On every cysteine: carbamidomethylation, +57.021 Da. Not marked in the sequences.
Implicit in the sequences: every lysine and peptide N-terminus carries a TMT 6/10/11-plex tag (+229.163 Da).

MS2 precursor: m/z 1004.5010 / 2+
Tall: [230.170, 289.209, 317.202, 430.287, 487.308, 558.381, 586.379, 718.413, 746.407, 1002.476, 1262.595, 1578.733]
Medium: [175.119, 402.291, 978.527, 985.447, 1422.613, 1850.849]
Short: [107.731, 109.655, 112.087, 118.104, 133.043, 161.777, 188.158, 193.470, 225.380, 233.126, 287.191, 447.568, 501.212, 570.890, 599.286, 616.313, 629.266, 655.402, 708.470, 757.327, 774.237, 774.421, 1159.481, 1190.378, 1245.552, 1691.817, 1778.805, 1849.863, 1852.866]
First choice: SLGVCPYPGMTNQQAR
Est. probability: 99%
Formula: C82[13C]4H139N24[15N]O26S2 | Bonds covered: 8 of 15 | Source protein: Tyrosine-protein kinase Fer (FER, P16591) | Protein's organism: Homo sapiens | Peptide ends: one end was not made by the enzyme | Order not fixed by the main ion series: P6-Y7, P8-T11, N12-A15
Explained peaks:
112.087 R-NH3 immonium
133.043 C(cam) immonium
175.119 y1
230.170 cleaved tag
289.209 a1
317.202 b1
402.291 a2
430.287 b2
487.308 b3
501.212 PGMTN internal
558.381 a4
586.379 b4
599.286 y5-NH3
616.313 y5
718.413 a5
746.407 b5
985.447 y9-NH3
1002.476 y9
1245.552 y11-NH3
1262.595 y11
1422.613 y12
1578.733 y14
1691.817 y15

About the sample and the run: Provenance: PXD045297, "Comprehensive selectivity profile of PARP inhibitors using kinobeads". Organism of origin: Homo sapiens. Conditions of this sample: material: lysate mix of HEK293, K-562, HepG2 cells and placenta; method: kinobeads pull-down, TMT labelled. Proteolysis: trypsin.